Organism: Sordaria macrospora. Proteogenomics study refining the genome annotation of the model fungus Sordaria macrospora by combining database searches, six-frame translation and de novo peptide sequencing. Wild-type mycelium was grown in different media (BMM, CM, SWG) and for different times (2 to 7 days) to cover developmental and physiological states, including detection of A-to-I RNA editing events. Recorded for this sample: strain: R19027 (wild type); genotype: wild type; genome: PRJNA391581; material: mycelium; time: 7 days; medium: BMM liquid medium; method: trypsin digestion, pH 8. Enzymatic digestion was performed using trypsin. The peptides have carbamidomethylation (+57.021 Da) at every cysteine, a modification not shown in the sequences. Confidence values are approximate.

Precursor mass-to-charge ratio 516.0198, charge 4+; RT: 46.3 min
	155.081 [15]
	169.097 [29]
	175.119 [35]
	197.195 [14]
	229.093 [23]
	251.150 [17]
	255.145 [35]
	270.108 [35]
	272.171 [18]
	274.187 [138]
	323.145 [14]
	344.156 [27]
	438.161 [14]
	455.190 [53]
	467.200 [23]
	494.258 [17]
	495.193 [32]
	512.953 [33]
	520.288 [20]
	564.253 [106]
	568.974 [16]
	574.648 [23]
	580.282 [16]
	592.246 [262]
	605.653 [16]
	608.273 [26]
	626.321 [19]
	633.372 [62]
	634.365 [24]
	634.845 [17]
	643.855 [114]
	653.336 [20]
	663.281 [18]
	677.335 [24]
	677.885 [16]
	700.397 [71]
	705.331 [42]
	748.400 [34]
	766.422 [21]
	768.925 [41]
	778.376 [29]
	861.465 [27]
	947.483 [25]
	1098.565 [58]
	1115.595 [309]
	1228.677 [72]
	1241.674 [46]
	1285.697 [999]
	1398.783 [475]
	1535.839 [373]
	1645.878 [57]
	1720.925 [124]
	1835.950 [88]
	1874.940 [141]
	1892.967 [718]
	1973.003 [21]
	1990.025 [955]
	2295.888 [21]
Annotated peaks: 175.12: y1 +R, 272.17: y2 +P, 520.29: y4 +FT, 633.37: y5 +L, 748.40: y6 +D, 1115.60: y9 +PNR, 1228.68: y10 +L, 1285.70: y11 +G, 1398.78: y12 +L, 1535.84: y13 +H, 1720.93: y15 +GQ, 1835.95: y16 +D, 1892.97: y17 +G, 1990.03: y18 +P, 169.10: b2 +AP, 663.28: b7, 255.15: y2-NH3, 1098.57: y9-NH3, 634.85: y11-NH3^2, 1645.88: y14-H2O, 1973.00: y18-NH3, 155.08: PG internal, 251.15: HL internal, 270.11: PGD internal, 323.15: GQH internal, 455.19: PGDGQ internal, 592.25: PGDGQH internal
Likeliest peptide: APGDGQHLGLPNRDLFTPR
Conf.: 0.99
Other candidates: none found
Modified residues: none | Formula: C90H141N29O27 | Error: -2.5 ppm | Cleavages seen: 14 of 18 | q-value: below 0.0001 | Protein: alpha-glucosidase (SMACR_08660, A0A8S8ZKC9) | Taxon: Sordaria macrospora | Measured neutral mass: 2060.050 Da | Termini: one end was not made by the enzyme | Order not shown by the fragments: G5-Q6, P11-R13, F16-T17